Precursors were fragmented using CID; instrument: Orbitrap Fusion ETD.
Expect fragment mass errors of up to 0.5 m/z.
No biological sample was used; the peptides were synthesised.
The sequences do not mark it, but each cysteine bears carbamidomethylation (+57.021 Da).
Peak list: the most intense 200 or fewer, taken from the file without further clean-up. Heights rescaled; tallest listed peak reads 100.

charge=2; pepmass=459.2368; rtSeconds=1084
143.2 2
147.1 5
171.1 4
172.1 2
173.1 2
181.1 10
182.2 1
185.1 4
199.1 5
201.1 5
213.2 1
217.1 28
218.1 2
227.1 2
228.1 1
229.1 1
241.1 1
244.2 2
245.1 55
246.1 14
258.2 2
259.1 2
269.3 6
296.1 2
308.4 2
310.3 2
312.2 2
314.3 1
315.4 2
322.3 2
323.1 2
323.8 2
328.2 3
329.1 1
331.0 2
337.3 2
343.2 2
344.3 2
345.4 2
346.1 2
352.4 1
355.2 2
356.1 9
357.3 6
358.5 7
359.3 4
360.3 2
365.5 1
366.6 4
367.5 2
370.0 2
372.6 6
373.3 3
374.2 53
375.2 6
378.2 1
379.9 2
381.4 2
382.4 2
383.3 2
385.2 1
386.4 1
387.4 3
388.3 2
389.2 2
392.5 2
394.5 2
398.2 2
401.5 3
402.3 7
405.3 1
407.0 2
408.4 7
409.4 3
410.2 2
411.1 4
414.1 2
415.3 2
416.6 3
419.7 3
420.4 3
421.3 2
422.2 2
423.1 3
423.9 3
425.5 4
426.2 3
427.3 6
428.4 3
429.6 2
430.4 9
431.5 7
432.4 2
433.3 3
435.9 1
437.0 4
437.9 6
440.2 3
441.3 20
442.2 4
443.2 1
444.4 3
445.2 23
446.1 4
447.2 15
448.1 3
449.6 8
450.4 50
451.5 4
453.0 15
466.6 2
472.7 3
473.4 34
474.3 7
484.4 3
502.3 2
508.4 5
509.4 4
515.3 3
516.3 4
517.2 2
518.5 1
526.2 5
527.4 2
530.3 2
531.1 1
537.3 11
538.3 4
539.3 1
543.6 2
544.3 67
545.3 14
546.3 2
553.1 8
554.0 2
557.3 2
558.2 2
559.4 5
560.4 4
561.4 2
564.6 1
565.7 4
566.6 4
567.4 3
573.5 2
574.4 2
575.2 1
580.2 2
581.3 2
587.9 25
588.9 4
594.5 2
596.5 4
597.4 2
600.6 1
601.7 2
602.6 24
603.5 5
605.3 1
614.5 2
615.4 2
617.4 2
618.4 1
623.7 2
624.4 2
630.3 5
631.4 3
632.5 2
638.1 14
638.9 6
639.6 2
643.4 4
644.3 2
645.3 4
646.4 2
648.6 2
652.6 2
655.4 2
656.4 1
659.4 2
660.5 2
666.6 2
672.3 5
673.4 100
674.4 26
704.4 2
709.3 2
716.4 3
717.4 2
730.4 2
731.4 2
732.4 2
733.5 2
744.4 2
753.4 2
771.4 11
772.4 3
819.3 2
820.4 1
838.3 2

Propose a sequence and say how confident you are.
DEEAVQVK
Est. probability: 99%

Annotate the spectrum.
y6 (673.4), y5 (544.3), b2 (245.1), y3 or b3 (374.2), precursor-H2O++ (450.4), y4 (473.4), a2 (217.1), y6 isotope (674.4), b4 (445.2), y5 isotope (545.3), b7 (771.4), b3-H2O (356.1), y4 isotope (474.3), b5-H2O (526.2), b6 (672.3), y1 (147.1), b4 isotope (446.1), b7 isotope (772.4), b2-H2O (227.1), b7-H2O (753.4), b5-H2O isotope (527.4)

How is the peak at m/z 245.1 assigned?
m/z 245.1 is labelled b2, which refers to the first 2 residues (DE), charge 1+.

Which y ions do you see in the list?
y1, y4, y5 and y6.

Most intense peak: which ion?
The signal at m/z 673.4 is annotated y6: the last 6 residues (EAVQVK), charge 1+.

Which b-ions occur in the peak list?
b2, b4, b6 and b7.